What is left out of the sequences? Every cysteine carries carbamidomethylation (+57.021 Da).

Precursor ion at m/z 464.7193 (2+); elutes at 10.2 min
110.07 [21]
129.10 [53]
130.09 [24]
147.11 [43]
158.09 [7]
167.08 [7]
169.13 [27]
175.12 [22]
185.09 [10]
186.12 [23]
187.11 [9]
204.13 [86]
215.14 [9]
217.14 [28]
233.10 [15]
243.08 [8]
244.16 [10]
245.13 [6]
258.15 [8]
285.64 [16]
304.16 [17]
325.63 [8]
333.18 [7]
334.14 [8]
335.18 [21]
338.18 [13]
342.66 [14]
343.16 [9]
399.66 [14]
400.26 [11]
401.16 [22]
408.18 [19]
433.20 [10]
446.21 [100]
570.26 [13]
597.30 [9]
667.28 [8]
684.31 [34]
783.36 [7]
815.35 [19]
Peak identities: 175.12 y1 | 304.16 y2 | 433.20 y3 | 570.26 y4 | 285.64 y4²⁺ | 684.31 y5 | 342.66 y5²⁺ | 815.35 y6 | 408.18 y6²⁺ | 245.13 b2 | 158.09 y1-NH3 | 667.28 y5-NH3 | 334.14 y5-NH3²⁺ | 399.66 y6-NH3²⁺ | 217.14 a2 | 110.07 immonium H
Putative peptide: IMNHEER
Confidence: near certain, 99%
Modifications: none; Calculated mass: 927.4233 Da; Precursor mass error: +0.9 ppm; Bonds covered: 6 of 6; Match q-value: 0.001

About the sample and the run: The study's record names Homo sapiens and Mus musculus. Conditions of this sample: material: pancreatic islets. For digestion, trypsin was used. How were the spectra acquired? On Q Exactive, using HCD.